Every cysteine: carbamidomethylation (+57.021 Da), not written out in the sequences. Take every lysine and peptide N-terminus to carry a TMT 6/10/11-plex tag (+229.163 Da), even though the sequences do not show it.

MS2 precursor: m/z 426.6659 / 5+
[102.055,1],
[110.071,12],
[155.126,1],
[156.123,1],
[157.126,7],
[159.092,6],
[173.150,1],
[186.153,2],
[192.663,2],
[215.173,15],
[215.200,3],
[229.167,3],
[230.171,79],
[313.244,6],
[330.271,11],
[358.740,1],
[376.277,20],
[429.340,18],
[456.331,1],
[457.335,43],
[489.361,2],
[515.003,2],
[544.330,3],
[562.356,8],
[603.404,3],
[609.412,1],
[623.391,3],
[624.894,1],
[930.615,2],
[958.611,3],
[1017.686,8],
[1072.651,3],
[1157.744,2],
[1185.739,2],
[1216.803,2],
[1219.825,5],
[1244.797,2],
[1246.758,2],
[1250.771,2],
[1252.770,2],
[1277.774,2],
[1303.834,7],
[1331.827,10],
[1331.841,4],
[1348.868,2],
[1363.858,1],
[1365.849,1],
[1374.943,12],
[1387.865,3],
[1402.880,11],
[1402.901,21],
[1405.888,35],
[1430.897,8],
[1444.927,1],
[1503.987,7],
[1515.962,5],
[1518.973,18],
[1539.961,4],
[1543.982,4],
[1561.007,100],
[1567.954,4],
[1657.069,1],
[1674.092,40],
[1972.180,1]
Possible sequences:
#1 KENGKSVHWK (high, 90%)
Modified residues: only the fixed ones
Molecular formula: C86[13C]16H165N21[15N]4O23
Calculated mass: 2128.2928 Da
Error: +0.1 ppm
Intensity explained: 31%
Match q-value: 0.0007
Protein: SH2 domain-containing protein 4A (SH2D4A, Q9H788)
Protein's organism: Homo sapiens
Fragment matches:
[102.055,1] <immonium E>,
[110.071,12] <immonium H>,
[155.126,1] <none>,
[156.123,1] <none>,
[157.126,7] <none>,
[159.092,6] <immonium W>,
[173.150,1] <none>,
[186.153,2] <none>,
[192.663,2] <none>,
[215.173,15] <none>,
[215.200,3] <none>,
[229.167,3] <none>,
[230.171,79] <cleaved tag>,
[313.244,6] <none>,
[330.271,11] <none>,
[358.740,1] <b2++>,
[376.277,20] <y1>,
[429.340,18] <none>,
[456.331,1] <none>,
[457.335,43] <none>,
[489.361,2] <none>,
[515.003,2] <none>,
[544.330,3] <none>,
[562.356,8] <y2>,
[603.404,3] <none>,
[609.412,1] <none>,
[623.391,3] <none>,
[624.894,1] <none>,
[930.615,2] <none>,
[958.611,3] <none>,
[1017.686,8] <none>,
[1072.651,3] <none>,
[1157.744,2] <none>,
[1185.739,2] <none>,
[1216.803,2] <a5>,
[1219.825,5] <none>,
[1244.797,2] <b5>,
[1246.758,2] <none>,
[1250.771,2] <none>,
[1252.770,2] <none>,
[1277.774,2] <none>,
[1303.834,7] <a6>,
[1331.827,10] <b6>,
[1331.841,4] <none>,
[1348.868,2] <none>,
[1363.858,1] <none>,
[1365.849,1] <none>,
[1374.943,12] <none>,
[1387.865,3] <none>,
[1402.880,11] <none>,
[1402.901,21] <a7>,
[1405.888,35] <none>,
[1430.897,8] <b7>,
[1444.927,1] <none>,
[1503.987,7] <none>,
[1515.962,5] <none>,
[1518.973,18] <none>,
[1539.961,4] <a8>,
[1543.982,4] <none>,
[1561.007,100] <none>,
[1567.954,4] <b8>,
[1657.069,1] <none>,
[1674.092,40] <none>,
[1972.180,1] <none>

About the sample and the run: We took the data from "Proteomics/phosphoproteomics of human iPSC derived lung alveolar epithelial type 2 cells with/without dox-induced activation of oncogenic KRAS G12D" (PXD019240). Origin (species): Homo sapiens. Conditions of this sample: strain: iPSC line with NKX2-1 GFP and SFTPC tdTomato reporters; material: iPSC-derived alveolar epithelial type 2 cells; genotype: doxycycline-inducible KRAS G12D in AAVS1; extract: whole proteome; tmt mix: doxycycline vs vehicle. Cleaved with trypsin. Which instrument? Q Exactive HF-X. Fragment m/z values are singly charged equivalents where a charge could be assigned, and as recorded otherwise.